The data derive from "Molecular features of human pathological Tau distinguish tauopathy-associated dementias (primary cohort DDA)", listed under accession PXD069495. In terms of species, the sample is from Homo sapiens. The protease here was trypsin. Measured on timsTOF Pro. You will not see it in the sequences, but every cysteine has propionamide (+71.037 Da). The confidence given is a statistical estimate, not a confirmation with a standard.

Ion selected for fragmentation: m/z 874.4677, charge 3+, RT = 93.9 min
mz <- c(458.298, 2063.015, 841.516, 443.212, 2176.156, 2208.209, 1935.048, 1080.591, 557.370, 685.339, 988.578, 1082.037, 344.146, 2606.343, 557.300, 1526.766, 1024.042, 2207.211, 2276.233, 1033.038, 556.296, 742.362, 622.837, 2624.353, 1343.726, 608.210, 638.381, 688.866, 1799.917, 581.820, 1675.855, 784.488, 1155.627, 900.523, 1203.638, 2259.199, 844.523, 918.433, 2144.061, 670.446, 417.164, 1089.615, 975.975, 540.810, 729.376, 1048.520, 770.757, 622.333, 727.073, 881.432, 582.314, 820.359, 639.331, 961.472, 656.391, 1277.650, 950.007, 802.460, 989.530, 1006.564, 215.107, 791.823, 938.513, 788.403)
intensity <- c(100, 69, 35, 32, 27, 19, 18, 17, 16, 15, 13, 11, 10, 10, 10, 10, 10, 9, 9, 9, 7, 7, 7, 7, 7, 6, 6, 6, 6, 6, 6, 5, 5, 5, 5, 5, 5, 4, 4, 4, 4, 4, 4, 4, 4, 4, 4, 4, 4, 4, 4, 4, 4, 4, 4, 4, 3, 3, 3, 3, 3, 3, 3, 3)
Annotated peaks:
y5+ 557.370
b5+ 557.300
b12+ 1343.726
Candidates, best first: {"AVVWTDVFQVVVMLSGFWVVLAR": "60%"}
Observed mass: 2620.381 Da
Looks chimeric with: DVEVLEGKPIYVDCFGNLVPLTK, 3+, precursor 873.80. Ions: b3+ 344.146, b4+ 443.212, y4+ 458.298, b5+ 556.296, y6+ 670.446, b6+ 685.339, b7+ 742.362, y7+ 784.488, y8+ 841.516, y9+ 988.578, b10+ 1080.591, y11+ 1277.650, y17+ 1935.048, b18+ 2063.015, y20+ 2276.233